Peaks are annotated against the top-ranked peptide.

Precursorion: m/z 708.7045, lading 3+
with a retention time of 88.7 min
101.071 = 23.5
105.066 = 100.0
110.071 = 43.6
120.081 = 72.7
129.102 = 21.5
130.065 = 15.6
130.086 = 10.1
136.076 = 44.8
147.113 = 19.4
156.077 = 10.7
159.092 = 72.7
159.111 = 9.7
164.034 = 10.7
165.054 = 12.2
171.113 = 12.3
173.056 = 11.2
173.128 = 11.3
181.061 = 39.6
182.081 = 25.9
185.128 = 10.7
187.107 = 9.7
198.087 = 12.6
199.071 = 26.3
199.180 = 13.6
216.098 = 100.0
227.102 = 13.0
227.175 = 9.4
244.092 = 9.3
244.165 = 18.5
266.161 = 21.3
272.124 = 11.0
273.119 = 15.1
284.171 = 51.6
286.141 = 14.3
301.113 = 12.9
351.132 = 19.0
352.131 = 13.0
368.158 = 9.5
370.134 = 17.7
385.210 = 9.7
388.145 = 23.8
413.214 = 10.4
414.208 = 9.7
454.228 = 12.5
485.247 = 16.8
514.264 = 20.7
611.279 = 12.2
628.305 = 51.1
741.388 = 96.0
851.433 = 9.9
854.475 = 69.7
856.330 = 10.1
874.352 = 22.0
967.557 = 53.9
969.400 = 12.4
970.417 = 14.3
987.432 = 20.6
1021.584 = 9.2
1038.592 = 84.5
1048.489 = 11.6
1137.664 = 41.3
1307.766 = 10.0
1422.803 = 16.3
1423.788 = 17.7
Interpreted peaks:
147.113 y1 +K
284.171 y2 +H
413.214 y3 +E
514.264 y4 +T
628.305 y5 +N
741.388 y6 +L
854.475 y7 +I
967.557 y8 +L
1038.592 y9 +A
1137.664 y10 +V
1307.766 y12 +GL
1422.803 y13 +D
216.098 b2 +SQ
273.119 b3 +G
388.145 b4 +D
874.352 b9
987.432 b10 +L
129.102 y1-18
130.086 y1-17
266.161 y2-18
611.279 y5-17
198.087 b2-18
199.071 b2-17
370.134 b4-18
970.417 b10-17
159.111 internal SV-28
171.113 internal GL
173.056 internal GD
185.128 internal AL
187.107 internal SV
199.180 internal LI-28
227.175 internal LI
244.092 internal DQ
272.124 internal VDG
286.141 internal DGL
301.113 internal QGD
368.158 internal TEH
385.210 internal VDGL
101.071 imm(Q)
110.071 imm(H)
ID: SQGDQSVDGLVALILNTEHK
Conf.: 99%
Modifications: none
Calculated mass: 2123.0859 Da
Mass error: +2.7 ppm
Intensity explained: 64%
Bonds covered: 16 of 19
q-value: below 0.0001
Precursor neutral mass: 2123.092 Da
Stretches of unproven order: S1-Q2, Q5-V7

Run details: Material from Drosophila melanogaster was analysed. Digestion enzyme: trypsin. Fragmentation by HCD; spectra measured on Q Exactive.